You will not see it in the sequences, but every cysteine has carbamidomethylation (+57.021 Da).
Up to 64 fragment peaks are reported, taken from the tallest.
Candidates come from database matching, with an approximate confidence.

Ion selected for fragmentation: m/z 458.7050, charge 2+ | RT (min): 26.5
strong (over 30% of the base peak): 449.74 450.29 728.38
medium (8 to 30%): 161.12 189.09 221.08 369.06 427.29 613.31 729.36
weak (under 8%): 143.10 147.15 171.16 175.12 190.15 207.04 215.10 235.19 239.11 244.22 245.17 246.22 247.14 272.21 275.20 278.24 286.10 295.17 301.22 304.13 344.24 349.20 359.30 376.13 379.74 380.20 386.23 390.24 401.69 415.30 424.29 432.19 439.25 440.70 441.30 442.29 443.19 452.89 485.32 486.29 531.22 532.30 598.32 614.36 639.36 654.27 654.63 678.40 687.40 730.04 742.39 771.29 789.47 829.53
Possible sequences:
1) STDYTAMK	very strong
Theoretical neutral mass: 915.4008 Da
Source protein: protochlorophyllide reductase (AB1Y20_002496, A0AB34JB86)
Observed mass: 915.395 Da
Residues the ladder does not order: none
Assigned peaks:
147.15 y(1)
161.12 a(2)
171.16 b(2)-H2O
189.09 b(2)
278.24 y(2)
286.10 b(3)-H2O
304.13 b(3)
349.20 y(3)
415.30 y(7)++
432.19 y(4)-H2O
449.74 p-H2O++
450.29 y(4)
613.31 y(5)
614.36 y(5) isotope
728.38 y(6)
729.36 y(6) isotope

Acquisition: Origin (species): Prymnesium parvum. Sample details: strain: 12B1; material: lyophilized cell pellet; extract: tryptic peptides (urea/SDS lysate). The proteins underwent trypsin digestion. Acquisition details: instrument Orbitrap Fusion, fragmentation CID. Expect fragment mass errors of up to 0.5 m/z.